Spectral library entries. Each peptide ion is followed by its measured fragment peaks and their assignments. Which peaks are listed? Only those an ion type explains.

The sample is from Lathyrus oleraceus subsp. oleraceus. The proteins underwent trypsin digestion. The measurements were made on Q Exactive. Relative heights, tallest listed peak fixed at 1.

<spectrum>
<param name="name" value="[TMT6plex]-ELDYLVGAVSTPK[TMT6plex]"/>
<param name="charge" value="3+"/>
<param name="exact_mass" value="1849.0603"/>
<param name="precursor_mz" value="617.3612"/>
<mz>136.076 157.097 169.097 187.108 228.134 230.170 270.180 331.218 359.212 376.275 444.302 472.297 473.328 556.365 574.376 587.324 643.403 661.408 722.391 750.387 760.477 835.476 845.460 863.471 888.532 934.540 962.539 1019.561 1062.599 1090.601</mz>
<rel_int>0.11 0.05 0.02 0.01 0.03 0.24 0.01 0.04 0.09 0.25 0.02 0.05 0.90 0.03 0.06 0.84 0.01 0.22 0.10 1.00 0.05 0.11 0.03 0.90 0.02 0.02 0.11 0.17 0.01 0.06</rel_int>
<annotation>"immonium Y" "internal VG" "internal VS-H2O" "internal VS" "internal VGA" "cleaved tag" "internal LVG" "a1" "b1" "y1" "a2" "b2" "y2" "y3-H2O" "y3" "b3" "y4-H2O" "y4" "a4" "b4" "y5" "a5" "b5-H2O" "b5" "y7" "a6" "b6" "b7" "a8" "b8"</annotation>
</spectrum>
Posterior probability: 99%

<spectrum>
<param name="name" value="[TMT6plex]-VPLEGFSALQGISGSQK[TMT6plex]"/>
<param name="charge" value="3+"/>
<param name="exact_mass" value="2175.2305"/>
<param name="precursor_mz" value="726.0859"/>
<mz>120.081 183.149 186.087 211.145 230.170 242.150 274.119 292.129 299.172 301.244 329.238 340.186 376.275 426.292 487.308 504.334 539.376 591.367 630.380 648.388 668.418 707.427 717.410 735.419 844.512 848.503 872.508 905.525 941.529 959.541 1002.578 1012.564 1016.558 1030.577 1033.584 1143.660 1328.743</mz>
<rel_int>0.73 0.05 0.12 0.08 0.96 0.11 0.36 0.05 0.10 0.33 0.71 0.05 0.54 0.05 0.10 0.29 0.46 0.25 0.05 0.55 0.77 0.08 0.07 1.00 0.11 0.16 0.26 0.39 0.74 0.45 0.14 0.20 0.06 0.53 0.05 0.11 0.07</rel_int>
<annotation>"immonium F" "internal PL-CO" "internal QG" "internal PL" "cleaved tag" "internal LQ" "internal GFS-H2O" "internal GFS" "internal LQG" "a1" "b1" "internal PLE" "y1" "b2" "y2-NH3" "y2" "b3" "y3" "y4-H2O" "y4" "b4" "b5-H2O" "y5-H2O" "y5" "a6" "y6" "b6" "y7" "b7-H2O" "b7" "a8" "b8-H2O" "y8-NH3" "b8" "y8" "b9" "b11"</annotation>
</spectrum>
Posterior probability: 99%

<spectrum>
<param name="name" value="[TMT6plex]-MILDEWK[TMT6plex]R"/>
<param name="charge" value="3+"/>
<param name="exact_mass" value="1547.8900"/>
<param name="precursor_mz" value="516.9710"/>
<mz>112.087 158.092 175.119 230.170 333.216 361.211 446.300 474.295 481.767 515.351 587.379 701.426 702.406 718.456 803.454 829.488 830.469 831.448 847.497 945.498 962.528 989.531 1017.533 1075.613 1188.695 1548.897</mz>
<rel_int>0.05 0.08 0.49 1.00 0.22 0.54 0.12 0.48 0.04 0.20 0.16 0.08 0.61 0.30 0.07 0.10 0.03 0.20 0.72 0.04 0.05 0.06 0.03 0.14 0.15 0.55</rel_int>
<annotation>"immonium R-NH3" "y1-NH3" "y1" "cleaved tag" "a1" "b1" "a2" "b2" "y5²⁺" "y2-NH3" "b3" "y3-NH3" "b4" "y3" "a5" "y4-H2O" "y4-NH3" "b5" "y4" "y5-NH3" "y5" "a6" "b6" "y6" "y7" "prec"</annotation>
</spectrum>
Posterior probability: 99%

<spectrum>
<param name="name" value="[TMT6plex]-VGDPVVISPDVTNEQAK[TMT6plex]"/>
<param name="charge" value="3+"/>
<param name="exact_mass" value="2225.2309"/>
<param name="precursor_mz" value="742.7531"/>
<mz>185.092 201.123 213.087 230.170 244.093 282.108 300.119 301.244 312.155 329.239 376.275 386.259 413.204 429.303 447.313 501.287 558.343 575.372 598.339 669.414 686.404 697.408 704.414 768.483 796.476 801.430 818.456 901.486 909.559 919.505 996.589 1230.647</mz>
<rel_int>0.07 0.05 0.29 0.49 0.03 0.02 0.10 0.06 0.10 0.07 0.32 0.06 0.03 0.03 0.34 1.00 0.08 0.17 0.26 0.21 0.05 0.78 0.12 0.12 0.52 0.02 0.12 0.05 0.12 0.13 0.08 0.05</rel_int>
<annotation>"internal SP" "internal IS" "internal DP" "cleaved tag" "internal NE" "internal SPD-H2O" "internal SPD" "a1" "internal DPV" "b1" "y1" "b2" "internal ISPD" "y2-H2O" "y2" "b3" "y3-NH3" "y3" "b4" "a5" "y4-H2O" "b5" "y4" "a6" "b6" "y5-NH3" "y5" "y6-H2O" "b7" "y6" "b8" "y9"</annotation>
</spectrum>
Posterior probability: 99%

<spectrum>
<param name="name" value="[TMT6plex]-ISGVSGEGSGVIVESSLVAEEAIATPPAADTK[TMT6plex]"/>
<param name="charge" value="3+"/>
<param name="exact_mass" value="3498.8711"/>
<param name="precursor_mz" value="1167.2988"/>
<mz>171.113 173.092 185.165 201.087 201.123 213.159 229.118 230.170 259.092 270.145 312.119 330.129 337.187 342.202 343.253 355.160 376.276 401.166 430.287 452.215 477.323 487.308 558.381 586.376 592.350 663.388 673.409 730.429 734.425 831.477 859.472 910.520 916.494 928.530 1003.526 1029.578 1042.540 1060.548 1082.606 1100.615 1131.621 1159.616 1213.702 1254.685 1272.701 1353.755 1371.770 1500.822 1587.846 1656.864</mz>
<rel_int>0.03 0.03 0.05 0.06 0.04 0.06 0.06 0.16 0.03 0.02 0.03 0.08 0.03 0.05 0.06 0.02 0.11 0.03 0.04 0.07 0.44 0.04 0.02 0.19 0.11 0.12 0.12 0.04 0.07 0.23 0.17 0.06 0.15 0.98 0.15 0.17 0.30 0.51 0.02 0.10 0.15 1.00 0.03 0.04 0.68 0.04 0.33 0.11 0.02 0.04</rel_int>
<annotation>"internal VA" "internal AT" "internal VI-CO" "internal AE" "internal SL" "internal VI" "internal VE" "cleaved tag" "internal EE" "internal ATP" "internal AEE-H2O" "internal AEE" "internal PPAA" "internal IVE" "b1" "internal PAAD" "y1" "internal AEEA" "b2" "internal PPAAD" "y2" "b3" "a4" "b4" "y3" "y4" "b5" "b6" "y5" "y6" "b7" "y7-H2O" "b8" "y7" "b9" "y8" "b10-H2O" "b10" "y9-H2O" "y9" "a11" "b11" "y10" "b12-H2O" "b12" "b13-H2O" "b13" "b14" "b15" "b16-H2O"</annotation>
</spectrum>
Posterior probability: 99%